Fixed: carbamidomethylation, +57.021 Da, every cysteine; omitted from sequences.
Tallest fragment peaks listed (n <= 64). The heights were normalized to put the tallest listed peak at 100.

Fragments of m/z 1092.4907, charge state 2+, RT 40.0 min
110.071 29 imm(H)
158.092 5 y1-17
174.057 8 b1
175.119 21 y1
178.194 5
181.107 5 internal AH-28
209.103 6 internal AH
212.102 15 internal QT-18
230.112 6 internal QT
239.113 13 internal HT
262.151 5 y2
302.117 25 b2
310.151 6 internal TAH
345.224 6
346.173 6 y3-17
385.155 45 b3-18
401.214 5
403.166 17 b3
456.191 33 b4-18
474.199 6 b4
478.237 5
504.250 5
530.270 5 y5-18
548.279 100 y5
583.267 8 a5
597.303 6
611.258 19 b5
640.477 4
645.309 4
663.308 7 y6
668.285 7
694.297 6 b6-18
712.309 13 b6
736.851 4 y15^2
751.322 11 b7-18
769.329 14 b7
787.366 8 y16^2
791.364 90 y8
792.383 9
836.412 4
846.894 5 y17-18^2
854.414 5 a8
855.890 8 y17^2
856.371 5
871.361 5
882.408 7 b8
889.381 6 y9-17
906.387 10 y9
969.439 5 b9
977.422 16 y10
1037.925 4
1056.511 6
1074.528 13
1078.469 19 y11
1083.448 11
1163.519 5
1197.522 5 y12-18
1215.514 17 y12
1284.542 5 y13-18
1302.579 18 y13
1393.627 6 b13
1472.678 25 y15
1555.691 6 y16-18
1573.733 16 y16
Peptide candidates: {"[Acetyl]-MQTAHTGLSHTADGADGQTSR": "confident"}
PTMs: acetylation on the N-terminus | Molecular formula: C86H138N30O35S | Calculated mass: 2182.9662 Da | Error: +0.3 ppm | Matched intensity: 87% | Protein's organism: Mus musculus | Observed mass: 2182.967 Da

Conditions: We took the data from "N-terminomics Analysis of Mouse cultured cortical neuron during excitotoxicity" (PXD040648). The specimen is from Mus musculus. RIPA lysates, acetone precipitation, reduction/alkylation, light/heavy formaldehyde dimethylation, 1:1 mixing, trypsin digestion, polyglycerol-aldehyde negative selection of N-terminal peptides (TAILS), SDB-RPS desalting, fractionation, LC-MS/MS on LTQ-Orbitrap. Conditions of this sample: strain: C57BL/6; material: primary cortical neurons (embryonic, 7 days in vitro); medium: neurobasal medium with B27; extract: N-terminal peptide enrichment (TAILS); fraction: fraction 1. The proteins were cleaved with trypsin. Fragmentation was carried out by HCD, with LTQ Orbitrap as the instrument.